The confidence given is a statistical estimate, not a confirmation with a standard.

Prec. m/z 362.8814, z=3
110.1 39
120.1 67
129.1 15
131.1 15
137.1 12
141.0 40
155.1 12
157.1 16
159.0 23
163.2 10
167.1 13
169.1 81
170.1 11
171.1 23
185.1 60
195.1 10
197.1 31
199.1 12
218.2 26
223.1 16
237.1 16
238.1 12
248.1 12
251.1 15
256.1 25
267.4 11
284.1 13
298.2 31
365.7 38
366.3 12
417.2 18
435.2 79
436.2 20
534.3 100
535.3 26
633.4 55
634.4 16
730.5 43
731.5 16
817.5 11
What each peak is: 185.1 y1 +R[+10.0083], 298.2 y2 +I, 435.2 y3 +H, 218.2 y3^2+, 534.3 y4 +V, 633.4 y5 +V, 730.5 y6 +P, 365.7 y6^2+, 817.5 y7 +S, 199.1 b2 +TP, 167.1 y1-18, 417.2 y3-18, 171.1 a2, 110.1 H immonium, 436.2 y3 iso1, 731.5 y6 iso1
Match: TPASPVVHIR[+10.0083]
Confidence: secure, 99%
PTMs: a heavy SILAC label on R10; Elemental formula: C42[13C]6H81N11[15N]4O13; Calculated mass: 1085.6221 Da; Species: Homo sapiens; Observed mass: 1085.622 Da; Order not fixed by the main ion series: T1-P2

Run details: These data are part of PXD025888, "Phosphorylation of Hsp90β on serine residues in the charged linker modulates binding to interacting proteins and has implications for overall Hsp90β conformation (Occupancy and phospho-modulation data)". In terms of species, the sample is from Homo sapiens. Mass spectrometer used: Orbitrap Fusion. MS2 resolution: low (0.5 m/z tolerance).